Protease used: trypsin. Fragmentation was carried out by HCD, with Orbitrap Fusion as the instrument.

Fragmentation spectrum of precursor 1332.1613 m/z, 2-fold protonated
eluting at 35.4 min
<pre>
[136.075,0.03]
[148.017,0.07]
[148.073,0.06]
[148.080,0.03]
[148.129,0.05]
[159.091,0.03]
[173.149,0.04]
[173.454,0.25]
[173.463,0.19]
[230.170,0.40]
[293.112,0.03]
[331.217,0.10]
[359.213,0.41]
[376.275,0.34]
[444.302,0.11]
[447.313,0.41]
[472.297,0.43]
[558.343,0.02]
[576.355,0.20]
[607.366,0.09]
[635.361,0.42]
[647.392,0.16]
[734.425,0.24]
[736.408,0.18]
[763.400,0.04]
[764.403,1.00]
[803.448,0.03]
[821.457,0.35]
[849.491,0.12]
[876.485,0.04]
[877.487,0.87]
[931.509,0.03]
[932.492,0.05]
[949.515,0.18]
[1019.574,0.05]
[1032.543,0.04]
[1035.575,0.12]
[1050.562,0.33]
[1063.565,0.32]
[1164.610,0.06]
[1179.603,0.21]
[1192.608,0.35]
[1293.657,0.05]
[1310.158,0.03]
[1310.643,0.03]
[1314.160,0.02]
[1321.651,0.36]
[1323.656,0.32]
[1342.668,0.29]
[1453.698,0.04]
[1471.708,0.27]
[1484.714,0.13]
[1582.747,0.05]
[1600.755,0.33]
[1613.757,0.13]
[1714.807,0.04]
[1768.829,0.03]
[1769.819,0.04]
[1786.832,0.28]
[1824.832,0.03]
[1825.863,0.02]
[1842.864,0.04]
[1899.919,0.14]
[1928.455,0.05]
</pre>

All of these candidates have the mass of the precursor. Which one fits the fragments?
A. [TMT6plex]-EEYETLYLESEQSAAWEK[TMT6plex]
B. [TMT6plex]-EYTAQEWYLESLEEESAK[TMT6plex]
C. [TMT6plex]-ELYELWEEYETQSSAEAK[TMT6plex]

C, i.e. [TMT6plex]-ELYELWEEYETQSSAEAK[TMT6plex]. In terms of matched b and y ions, the counts are 2 for A, 3 for B and 26 for C.

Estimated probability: 99%
Fragment annotation: 376.275 [y1], 447.313 [y2], 576.355 [y3], 647.392 [y4], 734.425 [y5], 821.457 [y6], 949.515 [y7], 1050.562 [y8], 1179.603 [y9], 1342.668 [y10], 1471.708 [y11], 1600.755 [y12], 1786.832 [y13], 1899.919 [y14], 359.213 [b1], 472.297 [b2], 635.361 [b3], 764.403 [b4], 877.487 [b5], 1063.565 [b6], 1192.608 [b7], 1321.651 [b8], 1484.714 [b9], 1613.757 [b10], 1714.807 [b11], 1842.864 [b12], 558.343 [y3-H2O], 803.448 [y6-H2O], 931.509 [y7-H2O], 932.492 [y7-NH3], 1032.543 [y8-H2O], 1453.698 [y11-H2O], 1582.747 [y12-H2O], 1768.829 [y13-H2O], 1769.819 [y13-NH3], 331.217 [a1], 444.302 [a2], 607.366 [a3], 736.408 [a4], 849.491 [a5], 1035.575 [a6], 1164.610 [a7], 1293.657 [a8], 1323.656 [p-NH3^2+], 293.112 [internal YE], 136.075 [Imm-Y], 159.091 [Imm-W], 230.170 [tag ion]